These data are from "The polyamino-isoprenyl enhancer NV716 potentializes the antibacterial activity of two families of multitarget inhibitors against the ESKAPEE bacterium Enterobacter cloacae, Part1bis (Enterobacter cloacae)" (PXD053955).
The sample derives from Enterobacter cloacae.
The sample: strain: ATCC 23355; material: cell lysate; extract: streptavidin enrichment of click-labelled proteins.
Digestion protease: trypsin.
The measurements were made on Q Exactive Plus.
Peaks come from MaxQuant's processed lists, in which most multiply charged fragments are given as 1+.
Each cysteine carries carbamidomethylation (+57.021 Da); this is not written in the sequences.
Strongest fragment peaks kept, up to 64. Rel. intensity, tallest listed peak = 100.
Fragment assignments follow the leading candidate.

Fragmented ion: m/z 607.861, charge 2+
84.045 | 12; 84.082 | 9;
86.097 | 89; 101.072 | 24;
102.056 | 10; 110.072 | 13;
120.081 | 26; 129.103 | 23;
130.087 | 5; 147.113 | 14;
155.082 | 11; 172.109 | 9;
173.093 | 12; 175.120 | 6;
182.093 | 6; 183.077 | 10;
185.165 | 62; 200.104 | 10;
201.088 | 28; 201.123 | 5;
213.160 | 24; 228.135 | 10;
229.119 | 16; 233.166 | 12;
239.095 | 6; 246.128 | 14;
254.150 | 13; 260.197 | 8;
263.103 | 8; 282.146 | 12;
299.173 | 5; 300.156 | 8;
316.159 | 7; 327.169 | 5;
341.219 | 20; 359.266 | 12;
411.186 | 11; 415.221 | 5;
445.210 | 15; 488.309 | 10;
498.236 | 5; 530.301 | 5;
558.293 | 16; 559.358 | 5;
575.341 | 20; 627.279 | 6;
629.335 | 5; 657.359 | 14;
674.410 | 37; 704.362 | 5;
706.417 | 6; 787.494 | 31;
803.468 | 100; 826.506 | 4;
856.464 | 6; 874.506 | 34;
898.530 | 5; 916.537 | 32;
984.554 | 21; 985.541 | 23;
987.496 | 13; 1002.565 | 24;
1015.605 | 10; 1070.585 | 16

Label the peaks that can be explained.
m/z 84.045: immonium E-H2O
m/z 84.082: immonium K-NH3
m/z 86.097: immonium L/I
m/z 101.072: immonium Q
m/z 102.056: immonium E
m/z 120.081: immonium F
m/z 129.103: y_1-H2O
m/z 130.087: y_1-NH3
m/z 147.113: y_1
m/z 172.109: internal QA-CO
m/z 173.093: internal AE-CO
m/z 183.077: internal AE-H2O
m/z 185.165: a_2
m/z 200.104: internal QA
m/z 201.088: internal AE
m/z 213.160: b_2
m/z 228.135: internal VQ
m/z 299.173: internal VQA
m/z 341.219: b_3
m/z 359.266: y_3
m/z 445.210: internal PFAE
m/z 488.309: y_4
m/z 558.293: internal PFAEL
m/z 657.359: internal PFAELV
m/z 706.417: y_6
m/z 803.468: y_7
m/z 856.464: b_8
m/z 874.506: y_8
m/z 984.554: y_9-H2O
m/z 985.541: y_9-NH3
m/z 1002.565: y_9

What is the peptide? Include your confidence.
IVQAPFAELVK (confident)

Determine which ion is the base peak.
The peak at m/z 803.468 is assigned to y_7, which represents the last 7 residues (PFAELVK), charge 1+.

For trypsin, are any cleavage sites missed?
None were missed.

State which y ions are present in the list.
y1, y3, y4, y6, y7, y8 and y9.